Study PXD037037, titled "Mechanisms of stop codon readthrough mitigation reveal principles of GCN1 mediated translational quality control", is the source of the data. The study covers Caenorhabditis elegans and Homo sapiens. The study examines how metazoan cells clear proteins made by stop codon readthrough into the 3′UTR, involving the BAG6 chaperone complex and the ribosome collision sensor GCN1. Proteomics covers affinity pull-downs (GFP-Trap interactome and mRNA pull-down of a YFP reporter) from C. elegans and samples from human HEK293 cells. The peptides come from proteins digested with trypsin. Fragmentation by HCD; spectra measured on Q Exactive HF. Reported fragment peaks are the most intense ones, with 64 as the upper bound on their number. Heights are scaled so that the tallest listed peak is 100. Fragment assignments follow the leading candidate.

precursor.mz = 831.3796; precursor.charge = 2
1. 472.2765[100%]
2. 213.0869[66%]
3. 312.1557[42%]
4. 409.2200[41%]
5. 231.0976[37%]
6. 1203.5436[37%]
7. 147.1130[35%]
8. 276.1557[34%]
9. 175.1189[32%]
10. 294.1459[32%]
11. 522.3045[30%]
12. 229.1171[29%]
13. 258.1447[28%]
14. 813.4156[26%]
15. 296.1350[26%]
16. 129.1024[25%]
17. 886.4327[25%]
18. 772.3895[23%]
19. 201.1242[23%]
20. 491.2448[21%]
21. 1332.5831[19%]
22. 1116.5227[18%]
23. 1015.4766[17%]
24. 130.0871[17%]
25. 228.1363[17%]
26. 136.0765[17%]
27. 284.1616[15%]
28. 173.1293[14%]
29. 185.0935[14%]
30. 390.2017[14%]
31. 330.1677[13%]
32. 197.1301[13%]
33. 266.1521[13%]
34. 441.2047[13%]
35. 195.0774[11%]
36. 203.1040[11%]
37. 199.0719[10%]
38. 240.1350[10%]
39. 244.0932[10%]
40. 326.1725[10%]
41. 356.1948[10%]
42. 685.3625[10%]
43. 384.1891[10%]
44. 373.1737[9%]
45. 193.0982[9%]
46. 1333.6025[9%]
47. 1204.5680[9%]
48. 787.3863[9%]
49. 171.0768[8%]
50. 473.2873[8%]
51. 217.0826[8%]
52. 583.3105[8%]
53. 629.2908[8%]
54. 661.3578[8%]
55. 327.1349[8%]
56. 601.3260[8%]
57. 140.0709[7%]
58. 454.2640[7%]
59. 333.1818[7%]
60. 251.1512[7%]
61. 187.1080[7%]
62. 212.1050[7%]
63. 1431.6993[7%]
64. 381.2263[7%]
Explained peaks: 129.1024 is y1-H2O+, 130.0871 is y1-NH3+, 147.1130 is y1+, 173.1293 is int(TV-CO), 197.1301 is int(PV), 199.0719 is int(ES-H2O), 201.1242 is int(TV), 203.1040 is a2+, 213.0869 is b2-H2O+, 217.0826 is int(ES), 229.1171 is int(VE), 231.0976 is b2+, 244.0932 is int(EN), 258.1447 is y2-H2O+, 276.1557 is y2+, 312.1557 is b3-H2O+, 326.1725 is int(EPV), 330.1677 is b3+, 441.2047 is b4-H2O+, 454.2640 is y4-H2O+, 472.2765 is y4+, 583.3105 is y5-H2O+, 601.3260 is y5+, 772.3895 is y7+, 886.4327 is y8+, 1015.4766 is y9+, 1116.5227 is y10+, 1203.5436 is y11+, 1332.5831 is y12+
Interpretation: ETVESTENGNEPVEK
Confidence: firm, 99%
Runners-up: none found
Elemental formula: C67H108N18O31
Precursor mass error: +1.1 ppm
Share of listed intensity explained: 59%
Taxon: Caenorhabditis elegans
Residues whose order the peaks leave open: E1-T2, G9-N10, P12-V13